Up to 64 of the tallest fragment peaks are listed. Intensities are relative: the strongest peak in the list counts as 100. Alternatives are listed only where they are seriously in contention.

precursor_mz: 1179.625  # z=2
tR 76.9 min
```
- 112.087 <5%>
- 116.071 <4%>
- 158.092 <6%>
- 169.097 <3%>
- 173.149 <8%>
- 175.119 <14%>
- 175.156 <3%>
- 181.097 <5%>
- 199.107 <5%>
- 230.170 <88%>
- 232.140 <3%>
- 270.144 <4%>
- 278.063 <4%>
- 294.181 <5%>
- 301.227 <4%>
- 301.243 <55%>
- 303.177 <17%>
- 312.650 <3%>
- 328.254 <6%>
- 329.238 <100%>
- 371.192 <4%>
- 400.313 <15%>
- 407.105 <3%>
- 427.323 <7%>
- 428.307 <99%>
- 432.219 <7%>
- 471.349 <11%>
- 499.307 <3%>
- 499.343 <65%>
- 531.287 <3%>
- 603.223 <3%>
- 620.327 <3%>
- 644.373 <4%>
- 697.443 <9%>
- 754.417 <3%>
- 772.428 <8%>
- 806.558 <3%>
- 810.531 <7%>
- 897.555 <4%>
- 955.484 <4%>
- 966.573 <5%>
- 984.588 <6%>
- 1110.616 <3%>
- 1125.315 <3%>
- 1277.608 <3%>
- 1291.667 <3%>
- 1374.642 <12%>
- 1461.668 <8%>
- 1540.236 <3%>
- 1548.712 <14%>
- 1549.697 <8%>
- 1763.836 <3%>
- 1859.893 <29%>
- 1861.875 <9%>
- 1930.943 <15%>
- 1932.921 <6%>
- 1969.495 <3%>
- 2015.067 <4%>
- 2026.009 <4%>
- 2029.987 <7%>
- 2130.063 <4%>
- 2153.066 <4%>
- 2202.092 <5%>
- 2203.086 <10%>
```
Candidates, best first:
  [TMT6plex]-VVAPTISSPVC[Methylthio]QEQLVEAGR, 0.99
Modified residues: a TMT 6/10/11-plex tag on the N-terminus and methylthio (MMTS) blocking on C11; Formula: C98[13C]4H173N26[15N]O32S2; Calculated monoisotopic mass: 2357.2286 Da; Explained intensity: 84%; Cleavages seen: 15 of 19; Protein: Talin 1 (TLN1, G1SYV9); Residues: 739-758; Taxon: Oryctolagus cuniculus; Residues whose order the peaks leave open: P4-T5, V10-E13
Ion assignments: 175.119 -> y1 | 232.140 -> y2 | 303.177 -> y3 | 432.219 -> y4 | 531.287 -> y5 | 644.373 -> y6 | 772.428 -> y7 | 1277.608 -> y11 | 1374.642 -> y12 | 1461.668 -> y13 | 1548.712 -> y14 | 1859.893 -> y17 | 1930.943 -> y18 | 2029.987 -> y19 | 329.238 -> b1 | 428.307 -> b2 | 499.343 -> b3 | 697.443 -> b5 | 810.531 -> b6 | 897.555 -> b7 | 984.588 -> b8 | 158.092 -> y1-NH3 | 754.417 -> y7-H2O | 966.573 -> b8-H2O | 301.243 -> a1 | 400.313 -> a2 | 471.349 -> a3 | 169.097 -> int. AP | 181.097 -> int. PT-H2O | 199.107 -> int. PT | 270.144 -> int. APT | 278.063 -> int. C[Methylthio]Q | 371.192 -> int. EQL | 407.105 -> int. C[Methylthio]QE | 603.223 -> int. PVC[Methylthio]QE | 112.087 -> immonium R-NH3 | 230.170 -> cleaved tag

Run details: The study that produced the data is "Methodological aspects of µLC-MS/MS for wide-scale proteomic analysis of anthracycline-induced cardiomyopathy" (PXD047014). Sample organism: Oryctolagus cuniculus. The sample: strain: New Zealand White; material: left ventricular myocardium; tmt channels: daunorubicin-treated and saline control, 3 animals each. Protease used: trypsin. Instrument: Q Exactive, HCD.